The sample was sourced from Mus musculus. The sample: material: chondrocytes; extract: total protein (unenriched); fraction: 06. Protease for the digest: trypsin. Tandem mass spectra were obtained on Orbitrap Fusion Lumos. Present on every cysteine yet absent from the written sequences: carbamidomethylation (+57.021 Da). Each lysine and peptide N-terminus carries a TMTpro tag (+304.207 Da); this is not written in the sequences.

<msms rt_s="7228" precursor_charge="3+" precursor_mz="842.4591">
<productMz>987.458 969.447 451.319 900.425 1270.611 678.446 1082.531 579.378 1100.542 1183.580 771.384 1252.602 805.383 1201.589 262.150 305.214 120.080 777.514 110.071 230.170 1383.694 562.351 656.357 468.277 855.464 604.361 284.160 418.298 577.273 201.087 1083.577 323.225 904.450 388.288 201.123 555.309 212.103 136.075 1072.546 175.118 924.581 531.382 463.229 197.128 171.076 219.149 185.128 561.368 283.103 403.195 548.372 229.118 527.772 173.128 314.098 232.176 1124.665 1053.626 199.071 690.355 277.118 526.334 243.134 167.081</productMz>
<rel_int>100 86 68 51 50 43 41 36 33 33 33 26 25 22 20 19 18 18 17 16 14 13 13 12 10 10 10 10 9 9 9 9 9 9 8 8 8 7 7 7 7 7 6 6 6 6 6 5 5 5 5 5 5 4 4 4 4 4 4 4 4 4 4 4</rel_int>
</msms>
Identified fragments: {"451.319": "y1", "579.378": "y2", "678.446": "y3", "777.514": "y4", "924.581": "y5", "1053.626": "y6", "1124.665": "y7", "468.277": "b1", "555.309": "b2", "656.357": "b3", "771.384": "b4", "900.425": "b5", "987.458": "b6", "1100.542": "b7", "1201.589": "b8", "561.368": "y2-H2O", "562.351": "y2-NH3", "969.447": "b6-H2O", "1082.531": "b7-H2O", "1183.580": "b8-H2O", "1270.611": "b9-H2O", "1383.694": "b10-H2O", "1072.546": "a7", "173.128": "internal SI-CO", "185.128": "internal LA", "201.087": "internal AE", "201.123": "internal SI", "277.118": "internal EF", "120.080": "imm. F", "136.075": "imm. Y", "305.214": "tag ion"}
Interpretation: YSTDESITSLAEFVVQK, 99%
Molecular formula: C101[13C]14H183N21[15N]4O37
Calculated mass: 2524.3558 Da
Mass error: -0.1 ppm
Share of listed intensity explained: 73%
Protein match: DnaJ heat shock protein family (Hsp40) member C13 (Dnajc13, D4AFX7)
Residues: 226-242
Organism: Mus musculus
Order not shown by the fragments: S9-L10